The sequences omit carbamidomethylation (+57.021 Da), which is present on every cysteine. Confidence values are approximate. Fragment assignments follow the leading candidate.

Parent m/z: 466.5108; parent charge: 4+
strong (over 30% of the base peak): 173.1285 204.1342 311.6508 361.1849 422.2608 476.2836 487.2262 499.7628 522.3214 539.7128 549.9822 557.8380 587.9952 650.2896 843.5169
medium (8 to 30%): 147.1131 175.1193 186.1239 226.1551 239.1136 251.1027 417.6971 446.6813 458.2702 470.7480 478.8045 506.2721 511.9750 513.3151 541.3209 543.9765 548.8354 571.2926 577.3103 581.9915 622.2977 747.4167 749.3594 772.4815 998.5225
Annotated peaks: y1 +K (147.11), y2 +G (204.13), y7 (772.48), y8 +A (843.52), y8²⁺ (422.26), y9²⁺ +L (478.80), y10²⁺ +S (522.32), y11²⁺ +A (557.84), y15³⁺ (549.98), y16³⁺ +N (588.00), b4 (487.23), b5 +Y (650.29), b6 +V (749.36), y2-H2O (186.12), y10-H2O²⁺ (513.32), y11-H2O²⁺ (548.84), a5 (622.30)
Best match: TNDRYVASLAARNKVGK, probability 99%
Mods: none | Formula: C79H135N27O25 | Theoretical neutral mass: 1862.0122 Da | Precursor error: +1.0 ppm | Backbone bonds with an ion: 11 of 16 | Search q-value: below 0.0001 | Protein's organism: Mus musculus | Residues the ladder does not order: D3-R4, A11-V15

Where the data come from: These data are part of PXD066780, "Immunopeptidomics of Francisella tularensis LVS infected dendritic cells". Digestion: none; peptides measured without protease treatment. Instrument for these spectra: Q Exactive.